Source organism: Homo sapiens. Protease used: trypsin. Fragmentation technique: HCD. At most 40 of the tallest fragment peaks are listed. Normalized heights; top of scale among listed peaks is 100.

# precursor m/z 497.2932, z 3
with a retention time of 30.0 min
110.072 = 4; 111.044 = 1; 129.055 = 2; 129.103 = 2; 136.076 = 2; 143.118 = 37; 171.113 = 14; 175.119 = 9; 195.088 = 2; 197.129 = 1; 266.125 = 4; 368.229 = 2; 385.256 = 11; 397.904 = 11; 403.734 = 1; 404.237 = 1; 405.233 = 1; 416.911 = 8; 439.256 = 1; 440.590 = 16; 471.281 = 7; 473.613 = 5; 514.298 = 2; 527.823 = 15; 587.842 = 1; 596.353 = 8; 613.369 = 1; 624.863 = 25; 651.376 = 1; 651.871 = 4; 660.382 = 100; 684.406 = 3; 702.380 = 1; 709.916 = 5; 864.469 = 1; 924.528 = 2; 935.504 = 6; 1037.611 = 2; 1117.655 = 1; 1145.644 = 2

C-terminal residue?
R, arginine.

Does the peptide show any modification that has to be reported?
The answer is no.

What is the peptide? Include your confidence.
{"AVAGHLTRAVEPLR": 0.99}

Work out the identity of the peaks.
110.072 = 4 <immonium H>; 111.044 = 1 <none>; 129.055 = 2 <none>; 129.103 = 2 <none>; 136.076 = 2 <none>; 143.118 = 37 <a2>; 171.113 = 14 <b2>; 175.119 = 9 <y1>; 195.088 = 2 <internal GH>; 197.129 = 1 <none>; 266.125 = 4 <internal AGH>; 368.229 = 2 <y3-NH3>; 385.256 = 11 <y3>; 397.904 = 11 <none>; 403.734 = 1 <b8++>; 404.237 = 1 <none>; 405.233 = 1 <none>; 416.911 = 8 <y11+++>; 439.256 = 1 <b9++>; 440.590 = 16 <y12+++>; 471.281 = 7 <y8++>; 473.613 = 5 <y13+++>; 514.298 = 2 <y4>; 527.823 = 15 <y9++>; 587.842 = 1 <y10-NH3++>; 596.353 = 8 <y10++>; 613.369 = 1 <y5>; 624.863 = 25 <y11++>; 651.376 = 1 <y12-H2O++>; 651.871 = 4 <y12-NH3++>; 660.382 = 100 <y12++>; 684.406 = 3 <y6>; 702.380 = 1 <none>; 709.916 = 5 <y13++>; 864.469 = 1 <none>; 924.528 = 2 <y8-NH3>; 935.504 = 6 <none>; 1037.611 = 2 <y9-NH3>; 1117.655 = 1 <none>; 1145.644 = 2 <none>